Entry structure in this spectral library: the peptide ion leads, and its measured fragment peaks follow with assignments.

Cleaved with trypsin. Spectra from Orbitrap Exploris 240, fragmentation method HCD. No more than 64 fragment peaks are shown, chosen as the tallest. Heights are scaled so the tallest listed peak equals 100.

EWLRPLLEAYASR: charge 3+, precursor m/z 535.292
102.055	35	a1
110.071	23	?
120.081	40	?
129.102	14	?
130.065	11	?
132.081	14	?
136.076	48	Y immonium
147.113	9	?
149.045	13	?
157.061	12	?
159.092	22	W immonium
167.056	16	?
170.060	16	?
175.119	20	y1
183.149	13	?
204.135	18	?
207.113	11	?
215.140	8	?
221.084	9	?
221.129	9	?
239.095	12	?
248.630	8	y4++
262.151	15	y2
270.124	9	?
281.052	21	?
288.135	13	a2
298.119	9	b2-H2O
299.062	100	?
319.162	19	?
333.189	41	y3
339.251	8	?
359.030	15	?
390.199	23	?
415.037	45	?
489.267	15	?
496.252	54	y4
503.109	21	?
567.296	90	?
588.331	20	y10++
636.333	14	?
637.346	13	?
639.252	38	?
644.873	52	y11++
651.386	9	?
678.324	11	y6-H2O
696.332	51	y6
724.340	9	?
737.384	20	?
737.914	11	y12++
738.400	12	?
749.447	12	?
752.336	33	?
764.469	8	?
766.376	8	?
767.377	10	?
777.442	52	b6-H2O
795.455	8	b6
809.416	13	y7
851.501	16	?
862.532	9	?
890.527	23	b7-H2O
908.539	8	b7
1019.564	28	?
1037.581	8	b8
ID confidence: 99%

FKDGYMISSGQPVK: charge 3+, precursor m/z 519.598
101.071	3	Q immonium
102.055	4	?
104.053	13	M immonium
120.081	8	F immonium
129.066	2	?
129.102	14	y1-H2O
130.086	4	y1-NH3
136.076	10	Y immonium
143.118	6	?
147.077	3	?
147.113	10	y1
149.045	24	?
167.056	25	?
169.134	4	?
175.072	4	?
175.119	3	?
186.124	3	?
197.129	3	?
201.087	2	?
201.124	7	?
217.137	3	?
221.083	4	?
223.064	7	?
225.043	2	?
239.095	9	?
249.119	2	?
276.171	3	b2
281.051	23	?
282.051	4	?
292.147	3	?
299.062	100	?
311.155	12	?
333.666	5	?
335.157	4	?
336.119	10	internal-DGY
341.018	3	?
343.234	25	y3
344.977	17	?
355.070	2	?
357.668	8	?
359.029	15	?
360.152	3	internal-SSGQ
391.199	2	b3
415.037	30	?
467.159	6	internal-DGYM
492.207	2	?
528.315	10	y5
583.289	2	a5
595.255	5	?
609.336	5	?
611.283	6	b5
615.346	19	y6
623.251	4	?
666.317	3	?
684.367	3	y7-H2O
702.378	63	y7
714.327	2	a6
724.306	2	b6-H2O
738.381	2	?
740.390	2	?
742.323	25	b6
809.417	5	?
815.463	11	y8
855.410	2	b7
ID confidence: 99%